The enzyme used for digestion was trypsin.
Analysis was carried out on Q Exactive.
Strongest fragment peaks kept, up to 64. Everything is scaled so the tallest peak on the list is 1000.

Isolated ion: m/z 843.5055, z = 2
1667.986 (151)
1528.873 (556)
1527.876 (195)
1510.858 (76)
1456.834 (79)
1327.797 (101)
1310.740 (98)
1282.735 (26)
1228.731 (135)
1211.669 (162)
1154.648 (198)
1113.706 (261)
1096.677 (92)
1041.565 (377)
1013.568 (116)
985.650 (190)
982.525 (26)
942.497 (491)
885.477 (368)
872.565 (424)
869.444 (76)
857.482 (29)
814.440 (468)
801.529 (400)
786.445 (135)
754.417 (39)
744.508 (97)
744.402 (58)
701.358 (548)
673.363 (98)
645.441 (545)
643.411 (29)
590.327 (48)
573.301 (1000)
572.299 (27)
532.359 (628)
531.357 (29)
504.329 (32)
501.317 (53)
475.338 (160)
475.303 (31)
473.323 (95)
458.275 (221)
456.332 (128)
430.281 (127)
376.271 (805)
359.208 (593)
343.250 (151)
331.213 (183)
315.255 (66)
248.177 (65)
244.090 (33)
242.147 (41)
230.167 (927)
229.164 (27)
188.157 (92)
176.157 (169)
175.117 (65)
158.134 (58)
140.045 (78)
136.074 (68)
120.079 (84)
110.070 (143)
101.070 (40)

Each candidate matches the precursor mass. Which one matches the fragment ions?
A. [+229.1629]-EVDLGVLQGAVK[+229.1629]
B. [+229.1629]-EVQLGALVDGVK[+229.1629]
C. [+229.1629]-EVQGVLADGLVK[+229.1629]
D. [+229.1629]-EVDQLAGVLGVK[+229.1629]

Candidate D: [+229.1629]-EVDQLAGVLGVK[+229.1629]. Ion types: b and y; matched: 10 for A, 11 for B, 10 for C and 22 for D.

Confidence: 99%
Annotation:
| m/z | ion |
|---|---|
| 376.271 | y1 |
| 475.338 | y2 |
| 532.359 | y3 |
| 645.441 | y4 |
| 744.508 | y5 |
| 801.529 | y6 |
| 872.565 | y7 |
| 985.650 | y8 |
| 1113.706 | y9 |
| 1228.731 | y10 |
| 1327.797 | y11 |
| 359.208 | b1 |
| 458.275 | b2 |
| 573.301 | b3 |
| 701.358 | b4 |
| 814.440 | b5 |
| 885.477 | b6 |
| 942.497 | b7 |
| 1041.565 | b8 |
| 1154.648 | b9 |
| 1211.669 | b10 |
| 1310.740 | b11 |
| 1096.677 | y9-NH3 |
| 331.213 | a1 |
| 430.281 | a2 |
| 673.363 | a4 |
| 786.445 | a5 |
| 857.482 | a6 |
| 1013.568 | a8 |
| 1282.735 | a11 |
| 242.147 | int QL |
| 244.090 | int DQ |
| 101.070 | Imm-Q |
| 230.167 | cleaved tag |